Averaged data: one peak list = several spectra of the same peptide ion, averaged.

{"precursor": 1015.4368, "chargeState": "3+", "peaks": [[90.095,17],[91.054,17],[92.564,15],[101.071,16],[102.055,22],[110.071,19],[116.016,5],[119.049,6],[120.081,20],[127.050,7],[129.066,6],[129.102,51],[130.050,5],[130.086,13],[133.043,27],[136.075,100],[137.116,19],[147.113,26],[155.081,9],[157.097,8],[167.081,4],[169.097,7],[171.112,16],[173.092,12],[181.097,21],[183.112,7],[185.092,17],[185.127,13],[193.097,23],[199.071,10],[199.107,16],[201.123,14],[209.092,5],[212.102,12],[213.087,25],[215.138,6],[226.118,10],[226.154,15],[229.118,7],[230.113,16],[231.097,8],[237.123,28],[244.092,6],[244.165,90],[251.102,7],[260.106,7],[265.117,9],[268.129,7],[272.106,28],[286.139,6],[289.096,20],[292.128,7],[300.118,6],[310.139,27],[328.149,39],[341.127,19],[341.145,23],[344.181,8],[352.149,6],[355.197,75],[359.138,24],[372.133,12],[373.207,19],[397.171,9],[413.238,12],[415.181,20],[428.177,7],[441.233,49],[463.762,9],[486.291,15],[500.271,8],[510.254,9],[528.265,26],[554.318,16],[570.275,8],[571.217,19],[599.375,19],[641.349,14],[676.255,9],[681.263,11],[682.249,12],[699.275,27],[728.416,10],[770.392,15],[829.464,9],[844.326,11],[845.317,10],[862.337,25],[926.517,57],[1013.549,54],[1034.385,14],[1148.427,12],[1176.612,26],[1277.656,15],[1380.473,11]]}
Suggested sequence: C[Pyro-carbamidomethyl]KSPDQYGDNCEVC[Carbamidomethyl]GATYSPTELIEPK
Confidence in the match: almost certain, 99%
Calculated monoisotopic mass: 3043.2885 Da | Cleavages seen: 19 of 26 | Protein: Methionine--tRNA ligase (metG, P00959) | Protein positions: 149-175 | Stretches of unproven order: C1-K2, P4-D5, G8-D9, C11-E12, V13-A16
Matched peaks:
* 101.071 = imm(Q)
* 102.055 = imm(E)
* 116.016 = a1+
* 129.066 = int(GA)
* 129.102 = y1-H2O+
* 130.086 = y1-NH3+
* 133.043 = imm(C(cam))
* 136.075 = imm(Y)
* 147.113 = y1+
* 155.081 = int(AT-H2O)
* 157.097 = int(SP-CO)
* 167.081 = int(SP-H2O)
* 171.112 = int(PT-CO)
* 173.092 = int(AT)
* 181.097 = int(PT-H2O)
* 185.092 = int(SP)
* 199.107 = int(PT)
* 201.123 = int(EV-CO)
* 212.102 = int(GAT-H2O)
* 213.087 = int(PD)
* 226.154 = y2-H2O+
* 229.118 = int(EV)
* 230.113 = int(GAT)
* 231.097 = int(TE)
* 237.123 = int(TY-CO)
* 244.092 = int(DQ)
* 244.165 = y2+
* 251.102 = int(YS)
* 260.106 = int(VC[Carbamidomethyl])
* 265.117 = int(TY)
* 268.129 = int(SPT-H2O)
* 272.106 = b2+
* 286.139 = int(SPT)
* 289.096 = int(C[Carbamidomethyl]GA)
* 292.128 = int(QY)
* 300.118 = int(SPD)
* 310.139 = int(PTE-H2O)
* 328.149 = int(PTE)
* 341.127 = b3-H2O+
* 341.145 = int(PDQ)
* 344.181 = int(TEL)
* 352.149 = int(TYS)
* 355.197 = y3-H2O+
* 359.138 = b3+
* 373.207 = y3+
* 415.181 = int(SPTE)
* 428.177 = int(SPDQ)
* 441.233 = int(PTEL)
* 463.762 = y8++
* 486.291 = y4+
* 554.318 = int(PTELI)
* 571.217 = b5+
* 599.375 = y5+
* 676.255 = int(PDQYGD)
* 681.263 = b6-H2O+
* 682.249 = b6-NH3+
* 699.275 = b6+
* 728.416 = y6+
* 829.464 = y7+
* 844.326 = b7-H2O+
* 845.317 = b7-NH3+
* 862.337 = b7+
* 926.517 = y8+
* 1013.549 = y9+
* 1034.385 = b9+
* 1148.427 = b10+
* 1176.612 = y10+
* 1277.656 = y11+
* 1380.473 = b12+

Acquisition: The biological source of the sample is Escherichia coli. Fragmentation used: HCD.